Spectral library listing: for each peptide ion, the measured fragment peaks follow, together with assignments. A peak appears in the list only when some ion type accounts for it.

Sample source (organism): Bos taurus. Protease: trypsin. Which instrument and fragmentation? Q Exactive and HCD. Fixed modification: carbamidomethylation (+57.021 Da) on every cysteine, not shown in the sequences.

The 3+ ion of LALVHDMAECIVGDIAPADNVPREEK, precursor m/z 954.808
147.113 12 y1
185.129 10 b2
298.212 16 b3
570.763 13 b10++
577.791 54 y10++
613.312 32 y11++
627.298 18 b11++
658.350 22 y5
762.859 12 b14++
763.363 18 b14++ M+1
871.462 17 y7
980.477 13 b9
1140.519 23 b10
1154.579 100 y10
1225.615 42 y11
1233.575 27 y22++
1253.605 21 b11
1338.697 9 y12
1352.663 10 b12
1510.746 17 y14
1524.723 18 b14
1708.850 11 b16
1709.846 12 b16 M+1
Estimated probability: 0.99

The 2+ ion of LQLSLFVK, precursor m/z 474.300
147.113 23 y1
201.123 10 internal LS
214.155 6 a2
225.124 26 b2-NH3
242.150 58 b2
246.181 16 y2
261.157 5 internal LF
296.196 8 internal LSL-H2O
314.207 5 internal LSL
348.192 11 internal SLF
393.249 19 y3
408.753 22 y7-H2O++
425.236 4 b4-NH3
506.335 6 y4
593.367 37 y5
706.450 100 y6
817.478 33 y7-NH3
834.507 22 y7
Estimated probability: 0.99

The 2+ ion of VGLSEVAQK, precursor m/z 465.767
147.113 53 y1
157.097 30 b2
258.144 15 y2-NH3
346.208 22 y3
445.277 19 y4
574.318 18 y5
774.435 33 y7
831.457 100 y8
Estimated probability: 0.99